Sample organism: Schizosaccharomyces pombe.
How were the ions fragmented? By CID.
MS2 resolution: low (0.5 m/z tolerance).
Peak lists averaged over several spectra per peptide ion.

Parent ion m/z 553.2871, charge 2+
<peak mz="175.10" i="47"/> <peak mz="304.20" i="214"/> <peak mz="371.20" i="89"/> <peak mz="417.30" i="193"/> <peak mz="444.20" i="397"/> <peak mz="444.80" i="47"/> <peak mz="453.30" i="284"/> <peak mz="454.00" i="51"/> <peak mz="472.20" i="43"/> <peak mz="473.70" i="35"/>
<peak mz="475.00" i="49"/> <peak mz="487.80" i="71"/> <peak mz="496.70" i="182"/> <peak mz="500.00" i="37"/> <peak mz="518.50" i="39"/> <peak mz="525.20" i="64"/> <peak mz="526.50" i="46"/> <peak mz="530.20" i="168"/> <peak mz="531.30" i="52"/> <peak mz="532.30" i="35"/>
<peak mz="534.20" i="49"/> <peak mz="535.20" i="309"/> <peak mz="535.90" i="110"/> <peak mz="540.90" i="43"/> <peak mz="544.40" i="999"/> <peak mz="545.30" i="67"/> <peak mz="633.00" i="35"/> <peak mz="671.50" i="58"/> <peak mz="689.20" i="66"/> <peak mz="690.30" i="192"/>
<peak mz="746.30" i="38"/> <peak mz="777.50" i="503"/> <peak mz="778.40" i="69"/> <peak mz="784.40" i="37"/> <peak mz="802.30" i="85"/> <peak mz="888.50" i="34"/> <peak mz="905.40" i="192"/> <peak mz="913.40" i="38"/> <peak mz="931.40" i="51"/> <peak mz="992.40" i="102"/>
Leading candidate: ISQSC[+57.0215]LLER
P(correct): 99%
Other contenders: none found
Mods: carbamidomethylation on C5
Calculated mass: 1104.5597 Da
From protein: ERO1-like protein 2 (ero12, Q9Y7P1)
Order not shown by the fragments: none
Annotated peaks: 175.10 = y(1), 304.20 = y(2), 417.30 = y(3), 530.20 = y(4), 690.30 = y(5), 777.50 = y(6), 905.40 = y(7), 453.30 = y(7)++, 992.40 = y(8), 496.70 = y(8)++, 689.20 = b(6), 802.30 = b(7), 931.40 = b(8), 888.50 = y(7)-NH3, 444.20 = y(7)-H2O++, 784.40 = b(7)-H2O, 913.40 = b(8)-H2O, 544.40 = prec-H2O++, 531.30 = y(4) M+1, 778.40 = y(6) M+1